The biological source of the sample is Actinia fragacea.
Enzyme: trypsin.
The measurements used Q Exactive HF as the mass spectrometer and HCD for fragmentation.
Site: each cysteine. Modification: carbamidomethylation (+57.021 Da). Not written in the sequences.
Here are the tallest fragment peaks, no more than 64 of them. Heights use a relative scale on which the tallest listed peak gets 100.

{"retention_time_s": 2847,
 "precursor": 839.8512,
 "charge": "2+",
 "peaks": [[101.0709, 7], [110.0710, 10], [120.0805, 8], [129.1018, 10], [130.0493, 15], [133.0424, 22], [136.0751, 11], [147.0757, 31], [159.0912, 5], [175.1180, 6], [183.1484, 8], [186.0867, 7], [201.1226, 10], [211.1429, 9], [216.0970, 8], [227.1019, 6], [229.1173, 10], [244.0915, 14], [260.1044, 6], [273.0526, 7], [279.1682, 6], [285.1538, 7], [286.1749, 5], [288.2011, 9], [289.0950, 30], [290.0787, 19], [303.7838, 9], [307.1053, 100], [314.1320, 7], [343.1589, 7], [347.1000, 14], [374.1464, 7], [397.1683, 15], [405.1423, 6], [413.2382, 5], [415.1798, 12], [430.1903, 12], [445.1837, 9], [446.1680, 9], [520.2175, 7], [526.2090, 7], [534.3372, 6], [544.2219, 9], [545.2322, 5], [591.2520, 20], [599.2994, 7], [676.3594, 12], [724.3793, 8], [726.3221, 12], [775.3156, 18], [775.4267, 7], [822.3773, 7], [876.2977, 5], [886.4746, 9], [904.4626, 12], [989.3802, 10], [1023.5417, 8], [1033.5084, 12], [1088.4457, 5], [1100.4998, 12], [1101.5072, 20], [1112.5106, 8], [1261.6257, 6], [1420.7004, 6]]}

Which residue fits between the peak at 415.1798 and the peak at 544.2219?
The match is glutamate (E): gap 129.0421, residue mass 129.0426.

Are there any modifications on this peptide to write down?
Negative.

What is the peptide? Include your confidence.
EVADEGDCLVAGGVCQ, very high

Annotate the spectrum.
147.0757: y1
307.1053: y2
520.2175: y5
591.2520: y6
229.1173: b2
415.1798: b4
544.2219: b5
876.2977: b8
989.3802: b9
1088.4457: b10
130.0493: y1-NH3
289.0950: y2-H2O
290.0787: y2-NH3
445.1837: y4-H2O
446.1680: y4-NH3
397.1683: b4-H2O
526.2090: b5-H2O
201.1226: a2
186.0867: internal-AGG
285.1538: internal-VAGG
374.1464: internal-GGVC
101.0709: Imm-Q
133.0424: Imm-C(cam)

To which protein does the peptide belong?
Betaine--homocysteine S-methyltransferase 1-like (LOC116294619, A0A6P8HSE7, Actinia tenebrosa), residues 103 to 118.